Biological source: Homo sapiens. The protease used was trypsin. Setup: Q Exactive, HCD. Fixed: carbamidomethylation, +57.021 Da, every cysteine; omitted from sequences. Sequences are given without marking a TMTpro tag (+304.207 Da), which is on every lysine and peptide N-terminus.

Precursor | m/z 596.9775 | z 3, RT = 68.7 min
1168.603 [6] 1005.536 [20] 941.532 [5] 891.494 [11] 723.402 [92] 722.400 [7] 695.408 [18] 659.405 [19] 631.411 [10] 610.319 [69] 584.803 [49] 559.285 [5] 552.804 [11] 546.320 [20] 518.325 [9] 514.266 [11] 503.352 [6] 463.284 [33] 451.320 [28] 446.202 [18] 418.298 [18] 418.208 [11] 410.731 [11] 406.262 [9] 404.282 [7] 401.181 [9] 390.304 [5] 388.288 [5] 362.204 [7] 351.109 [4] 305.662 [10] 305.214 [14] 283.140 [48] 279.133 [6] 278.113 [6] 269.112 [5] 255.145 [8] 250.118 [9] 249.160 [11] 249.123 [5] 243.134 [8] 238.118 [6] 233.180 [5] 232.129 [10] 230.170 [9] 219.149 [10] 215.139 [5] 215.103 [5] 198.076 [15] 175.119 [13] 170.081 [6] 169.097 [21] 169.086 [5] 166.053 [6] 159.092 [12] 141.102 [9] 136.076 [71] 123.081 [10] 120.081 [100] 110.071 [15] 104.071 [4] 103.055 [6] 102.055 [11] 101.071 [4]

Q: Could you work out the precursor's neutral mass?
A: 1787.911 Da, which is the difference m/z − 1.00728 multiplied by 3.

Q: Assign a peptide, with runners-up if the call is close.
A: TGM[+15.9949]LPANYIEFVN (99%)

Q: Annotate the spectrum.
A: F immonium = 120.081, b4 = 723.402, Y immonium = 136.076, b3 = 610.319, int. PAN = 283.140, b2 = 463.284, int. PA = 169.097, b3-CH4SO = 546.320, b7 = 1005.536, b4-CH4SO = 659.405, int. PANY = 446.202, a4 = 695.408, cleaved tag = 305.214, E immonium = 102.055, b6 = 891.494, y2 = 232.129, b1 = 406.262, int. NY-CO = 250.118, int. PA-CO = 141.102, int. IE = 243.134, b8 = 1168.603, int. NY = 278.113, int. IE-CO = 215.139, b7-CH4SO = 941.532, y2-NH3 = 215.103, int. PANYI = 559.285

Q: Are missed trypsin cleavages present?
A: No missed cleavages.

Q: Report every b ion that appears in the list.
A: b1, b2, b3, b4, b6, b7 and b8.